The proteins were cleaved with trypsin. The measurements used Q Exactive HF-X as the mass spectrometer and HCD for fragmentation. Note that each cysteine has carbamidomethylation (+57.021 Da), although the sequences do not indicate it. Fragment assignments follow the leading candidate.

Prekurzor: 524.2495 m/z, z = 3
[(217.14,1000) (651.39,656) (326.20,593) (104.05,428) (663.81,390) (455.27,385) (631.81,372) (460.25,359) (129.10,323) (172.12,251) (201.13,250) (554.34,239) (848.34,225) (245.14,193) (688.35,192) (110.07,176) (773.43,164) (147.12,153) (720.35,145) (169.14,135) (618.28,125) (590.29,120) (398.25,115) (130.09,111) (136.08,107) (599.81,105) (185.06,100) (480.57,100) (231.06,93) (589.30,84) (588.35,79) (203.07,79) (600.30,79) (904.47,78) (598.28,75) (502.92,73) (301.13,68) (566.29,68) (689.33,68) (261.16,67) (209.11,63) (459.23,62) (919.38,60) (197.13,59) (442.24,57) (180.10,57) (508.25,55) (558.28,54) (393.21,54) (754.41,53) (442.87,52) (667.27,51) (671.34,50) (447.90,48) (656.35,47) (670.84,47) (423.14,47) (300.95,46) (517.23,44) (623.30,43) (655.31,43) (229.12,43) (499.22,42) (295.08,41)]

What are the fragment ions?
147.12 (y1), 460.25 (y4), 773.43 (y7), 904.47 (y8), 590.29 (y10++), 663.81 (y11++), 442.87 (y11+++), 720.35 (y12++), 480.57 (y12+++), 245.14 (b2), 667.27 (b5), 129.10 (y1-H2O), 130.09 (y1-NH3), 442.24 (y4-H2O), 508.25 (y9-NH3++), 558.28 (y10-CH4SO++), 631.81 (y11-CH4SO++), 688.35 (y12-CH4SO++), 217.14 (a2), 502.92 (p-CH4SO+++), 423.14 (int. M(ox)M(ox)Q), 104.05 (immonium M)

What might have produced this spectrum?
MLM(ox)M(ox)QMGQKPSEK
Confidence: fairly high, 90%